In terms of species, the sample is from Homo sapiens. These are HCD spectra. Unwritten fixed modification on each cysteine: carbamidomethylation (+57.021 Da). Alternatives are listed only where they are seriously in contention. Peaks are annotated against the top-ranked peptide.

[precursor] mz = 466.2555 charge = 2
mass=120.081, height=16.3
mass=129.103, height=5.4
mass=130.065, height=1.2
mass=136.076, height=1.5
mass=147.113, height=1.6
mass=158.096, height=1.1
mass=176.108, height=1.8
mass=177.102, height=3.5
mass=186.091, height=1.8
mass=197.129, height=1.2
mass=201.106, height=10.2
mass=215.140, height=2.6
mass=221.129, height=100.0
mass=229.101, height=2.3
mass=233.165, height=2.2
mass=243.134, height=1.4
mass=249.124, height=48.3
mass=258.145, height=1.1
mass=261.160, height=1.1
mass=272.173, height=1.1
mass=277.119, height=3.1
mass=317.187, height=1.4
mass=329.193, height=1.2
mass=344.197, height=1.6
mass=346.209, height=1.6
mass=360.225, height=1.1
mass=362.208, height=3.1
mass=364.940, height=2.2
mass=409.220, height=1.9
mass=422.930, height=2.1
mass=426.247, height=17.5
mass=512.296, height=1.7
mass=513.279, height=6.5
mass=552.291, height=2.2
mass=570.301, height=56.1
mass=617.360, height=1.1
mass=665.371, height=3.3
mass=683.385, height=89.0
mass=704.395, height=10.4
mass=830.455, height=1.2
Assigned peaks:
221.129 → a2
683.385 → y7
570.301 → y6
249.124 → b2
426.247 → y4
120.081 → F immonium
513.279 → y5
665.371 → y7-H2O
362.208 → b3
552.291 → y6-H2O
233.165 → internal FL-CO
409.220 → y4-NH3
344.197 → b3-H2O
830.455 → y8
329.193 → y3
261.160 → internal FL
258.145 → internal LGS
272.173 → y2
Rank 1: TFLGSPGPR
Reliability: confident, 99%
Modifications: none | Molecular formula: C42H66N12O12 | Calculated monoisotopic mass: 930.4923 Da | Cleavages seen: 7 of 8 | Protein match: Oxysterol-binding protein-related protein 5 (OSBPL5, Q9H0X9) | Precursor neutral mass: 930.496 Da